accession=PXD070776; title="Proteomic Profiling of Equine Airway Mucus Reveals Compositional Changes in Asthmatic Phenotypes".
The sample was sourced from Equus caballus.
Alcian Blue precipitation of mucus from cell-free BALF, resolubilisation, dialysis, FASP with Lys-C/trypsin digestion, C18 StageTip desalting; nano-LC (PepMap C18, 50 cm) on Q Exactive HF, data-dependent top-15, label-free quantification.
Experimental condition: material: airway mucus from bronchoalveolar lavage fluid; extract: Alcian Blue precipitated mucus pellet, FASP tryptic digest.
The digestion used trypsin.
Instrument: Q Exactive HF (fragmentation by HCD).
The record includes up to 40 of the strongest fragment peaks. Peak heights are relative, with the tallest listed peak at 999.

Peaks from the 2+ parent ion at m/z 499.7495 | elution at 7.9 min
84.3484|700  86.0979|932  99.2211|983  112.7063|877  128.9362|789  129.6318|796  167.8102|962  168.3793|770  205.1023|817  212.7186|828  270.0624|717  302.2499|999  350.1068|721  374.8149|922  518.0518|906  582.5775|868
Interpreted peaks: 350.1068 = b3 +SM[Oxidation]D, 86.0979 = Imm-L/I
Peptide: SM[Oxidation]DEFLLK (low, 60%)